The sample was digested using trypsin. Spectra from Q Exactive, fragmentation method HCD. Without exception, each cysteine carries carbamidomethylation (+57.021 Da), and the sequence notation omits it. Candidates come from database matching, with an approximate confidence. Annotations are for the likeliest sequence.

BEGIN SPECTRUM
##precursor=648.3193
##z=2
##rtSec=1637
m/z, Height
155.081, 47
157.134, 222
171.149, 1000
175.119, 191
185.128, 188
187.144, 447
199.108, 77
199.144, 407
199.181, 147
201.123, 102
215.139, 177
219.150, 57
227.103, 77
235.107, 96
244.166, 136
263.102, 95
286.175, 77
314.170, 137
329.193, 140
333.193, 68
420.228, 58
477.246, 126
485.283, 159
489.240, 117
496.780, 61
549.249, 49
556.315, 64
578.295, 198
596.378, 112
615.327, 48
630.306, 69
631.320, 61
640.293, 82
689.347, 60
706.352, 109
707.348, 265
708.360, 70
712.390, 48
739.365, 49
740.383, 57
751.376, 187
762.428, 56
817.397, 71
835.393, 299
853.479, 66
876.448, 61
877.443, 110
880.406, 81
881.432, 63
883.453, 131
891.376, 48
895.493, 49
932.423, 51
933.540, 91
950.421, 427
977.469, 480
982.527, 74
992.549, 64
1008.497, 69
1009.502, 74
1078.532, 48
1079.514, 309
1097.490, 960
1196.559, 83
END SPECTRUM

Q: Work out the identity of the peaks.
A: 333.193 y2 +WK, 420.228 y3 +S, 477.246 y4 +G, 578.295 y5 +T, 706.352 y6 +Q, 835.393 y7 +E, 950.421 y8 +D, 1097.490 y9 +F, 549.249 y9^2, 1196.559 y10 +V, 199.144 b2 +VV, 171.149 a2, 235.107 int. FD-CO, 263.102 int. FD

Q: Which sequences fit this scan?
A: VVFDEQTGSWK
Reliability: very high, 99%
Lower-ranked matches: none close

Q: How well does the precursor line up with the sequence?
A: The calculated m/z equals 648.3170; accordingly, the error equals +3.6 ppm.

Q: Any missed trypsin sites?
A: None present.